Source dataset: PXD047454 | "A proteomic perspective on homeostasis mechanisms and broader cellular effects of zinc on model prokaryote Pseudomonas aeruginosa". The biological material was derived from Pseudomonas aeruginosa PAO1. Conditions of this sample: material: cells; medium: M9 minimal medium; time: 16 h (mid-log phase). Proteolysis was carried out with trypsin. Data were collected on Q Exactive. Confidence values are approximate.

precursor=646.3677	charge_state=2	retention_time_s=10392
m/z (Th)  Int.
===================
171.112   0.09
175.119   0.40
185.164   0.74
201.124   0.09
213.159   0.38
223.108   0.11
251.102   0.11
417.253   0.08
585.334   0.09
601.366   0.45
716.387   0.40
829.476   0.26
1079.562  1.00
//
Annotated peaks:
- y1 +R, 175.119
- y5, 601.366
- y6 +D, 716.387
- y7 +L, 829.476
- y9 +SY, 1079.562
- b2 +VI, 213.159
- a2, 185.164
- internal IS, 201.124
- internal SY-CO, 223.108
- internal SY, 251.102
Best hit: VISYLDAILER
ID confidence: 0.99
PTMs: none
Elemental formula: C59H98N14O18
Monoisotopic mass: 1290.7184 Da
Mass error: +1.9 ppm
Backbone bonds with an ion: 5 of 10
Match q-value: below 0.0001
From protein: 2,4-dienoyl-CoA reductase FadH1 (fadH1, Q9HZB6)
Species: Pseudomonas aeruginosa